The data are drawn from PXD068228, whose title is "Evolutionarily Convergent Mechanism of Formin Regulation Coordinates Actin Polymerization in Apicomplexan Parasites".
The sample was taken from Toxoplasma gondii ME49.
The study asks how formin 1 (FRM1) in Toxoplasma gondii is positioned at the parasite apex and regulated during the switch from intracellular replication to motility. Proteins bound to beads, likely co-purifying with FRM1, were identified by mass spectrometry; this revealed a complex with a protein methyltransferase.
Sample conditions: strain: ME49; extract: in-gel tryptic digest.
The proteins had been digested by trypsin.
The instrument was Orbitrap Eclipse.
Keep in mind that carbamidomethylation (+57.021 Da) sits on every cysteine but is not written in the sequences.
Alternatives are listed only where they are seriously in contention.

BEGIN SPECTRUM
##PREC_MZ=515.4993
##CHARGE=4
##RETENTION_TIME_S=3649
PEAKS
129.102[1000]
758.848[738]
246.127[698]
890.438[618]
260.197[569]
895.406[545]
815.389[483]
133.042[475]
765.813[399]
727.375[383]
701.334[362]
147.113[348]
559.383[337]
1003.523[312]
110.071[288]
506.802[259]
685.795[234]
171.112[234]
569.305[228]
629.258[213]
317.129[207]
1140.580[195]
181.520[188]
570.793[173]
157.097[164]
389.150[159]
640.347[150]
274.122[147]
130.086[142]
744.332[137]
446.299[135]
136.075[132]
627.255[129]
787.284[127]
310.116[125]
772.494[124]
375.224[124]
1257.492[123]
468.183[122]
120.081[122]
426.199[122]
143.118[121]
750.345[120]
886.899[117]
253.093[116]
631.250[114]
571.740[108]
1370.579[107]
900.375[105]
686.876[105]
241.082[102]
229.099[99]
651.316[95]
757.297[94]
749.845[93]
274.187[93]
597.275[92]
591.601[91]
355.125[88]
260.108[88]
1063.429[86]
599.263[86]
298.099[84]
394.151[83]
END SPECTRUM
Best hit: IGVCLDTCHLYSAGHDIK [99%]
Modifications: only the fixed ones | Mass error: +0.9 ppm | Bond coverage: 14 of 17 | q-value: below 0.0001 | Species: Toxoplasma gondii | Precursor neutral mass: 2057.968 Da | Residues the ladder does not order: I1-G2, T7-C8, G14-H15
Assigned peaks: 110.07 immonium H, 129.10 y1-H2O, 130.09 y1-NH3, 133.04 immonium C(cam), 136.08 immonium Y, 143.12 a2, 147.11 y1, 157.10 internal-GV, 171.11 b2, 246.13 internal-CL-CO, 253.09 internal-HD, 260.11 internal-VC, 260.20 y2, 274.12 internal-CL, 298.10 internal-CH, 310.12 internal-GHD, 317.13 internal-GVC, 375.22 y3, 389.15 internal-CLD, 569.31 y5, 570.79 y10++, 597.28 y15+++, 640.35 y6, 701.33 y12++, 727.38 y7, 749.85 y13-H2O++, 750.35 y13-H2O++ M+1, 758.85 y13++, 815.39 y14++, 886.90 y15-NH3++, 890.44 y8, 895.41 y15++, 1003.52 y9, 1140.58 y10